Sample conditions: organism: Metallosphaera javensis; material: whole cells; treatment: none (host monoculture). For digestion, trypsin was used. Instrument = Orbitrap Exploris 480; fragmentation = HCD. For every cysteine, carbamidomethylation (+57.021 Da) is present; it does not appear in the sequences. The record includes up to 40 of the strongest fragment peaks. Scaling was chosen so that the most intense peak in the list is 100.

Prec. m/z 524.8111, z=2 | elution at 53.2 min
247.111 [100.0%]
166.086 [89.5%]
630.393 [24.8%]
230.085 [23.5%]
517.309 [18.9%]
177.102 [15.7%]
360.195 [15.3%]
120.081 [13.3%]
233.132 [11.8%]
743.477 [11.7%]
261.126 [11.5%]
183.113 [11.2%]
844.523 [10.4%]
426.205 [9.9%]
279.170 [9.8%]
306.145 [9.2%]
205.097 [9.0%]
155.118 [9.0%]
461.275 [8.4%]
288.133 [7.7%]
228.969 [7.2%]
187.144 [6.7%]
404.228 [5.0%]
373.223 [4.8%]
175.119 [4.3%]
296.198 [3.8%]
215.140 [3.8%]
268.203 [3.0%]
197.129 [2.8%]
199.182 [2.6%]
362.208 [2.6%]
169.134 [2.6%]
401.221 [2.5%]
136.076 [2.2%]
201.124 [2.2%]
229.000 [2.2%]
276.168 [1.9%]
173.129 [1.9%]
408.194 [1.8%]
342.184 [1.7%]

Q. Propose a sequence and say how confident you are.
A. GFTLILQTR (almost certain)

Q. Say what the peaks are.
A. 630.393 y5, 517.309 y4, 177.102 a2, 120.081 Imm-F, 743.477 y6, 844.523 y7, 306.145 b3, 205.097 b2, 288.133 b3-H2O, 404.228 y3, 175.119 y1, 362.208 int(FTL), 401.221 b4-H2O, 276.168 y2

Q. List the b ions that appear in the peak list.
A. b2 and b3.

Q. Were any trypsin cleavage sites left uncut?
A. Zero.